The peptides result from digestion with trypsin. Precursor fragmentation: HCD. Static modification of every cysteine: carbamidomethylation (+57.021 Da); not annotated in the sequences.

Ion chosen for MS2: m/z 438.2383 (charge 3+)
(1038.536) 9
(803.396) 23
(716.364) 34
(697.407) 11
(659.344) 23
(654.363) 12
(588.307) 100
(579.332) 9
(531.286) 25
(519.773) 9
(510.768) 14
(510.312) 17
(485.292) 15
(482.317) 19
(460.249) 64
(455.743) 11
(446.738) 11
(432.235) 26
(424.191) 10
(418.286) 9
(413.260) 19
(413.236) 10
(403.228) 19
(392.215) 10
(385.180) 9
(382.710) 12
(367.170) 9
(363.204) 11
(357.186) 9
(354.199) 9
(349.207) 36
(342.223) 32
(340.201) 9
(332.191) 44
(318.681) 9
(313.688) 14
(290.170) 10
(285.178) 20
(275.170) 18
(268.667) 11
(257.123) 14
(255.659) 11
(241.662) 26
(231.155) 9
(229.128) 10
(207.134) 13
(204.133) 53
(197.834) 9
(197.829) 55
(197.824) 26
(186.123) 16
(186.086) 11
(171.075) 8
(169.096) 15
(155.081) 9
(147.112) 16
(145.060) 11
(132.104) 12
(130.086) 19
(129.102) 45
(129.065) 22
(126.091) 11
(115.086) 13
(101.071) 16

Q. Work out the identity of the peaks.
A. 147.11 is y1 +K, 204.13 is y2 +G, 275.17 is y3 +A, 332.19 is y4 +G, 403.23 is y5 +A, 460.25 is y6 +G, 531.29 is y7 +A, 588.31 is y8 +G, 659.34 is y9 +A, 716.36 is y10 +G, 803.40 is y11 +S, 342.22 is b3 +RGK, 510.31 is b5 +PA, 255.66 is b5²⁺, 654.36 is b7 +SG, 363.20 is b8²⁺ +A, 455.74 is b11²⁺ +GAG, 1038.54 is b13 +AG, 519.77 is b13²⁺, 129.10 is y1-H2O, 130.09 is y1-NH3, 186.12 is y2-H2O, 579.33 is b6-H2O, 290.17 is b6-H2O²⁺, 318.68 is b7-H2O²⁺, 354.20 is b8-H2O²⁺, 382.71 is b9-H2O²⁺, 446.74 is b11-H2O²⁺, 510.77 is b13-H2O²⁺, 482.32 is a5, 432.24 is parent-H2O³⁺, 101.07 is GA-CO internal, 129.07 is GA internal, 145.06 is SG internal, 169.10 is PA internal, 186.09 is GAG internal, 257.12 is GAGA internal

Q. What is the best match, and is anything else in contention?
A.
- RGKPASGAGAGAGAGK	99%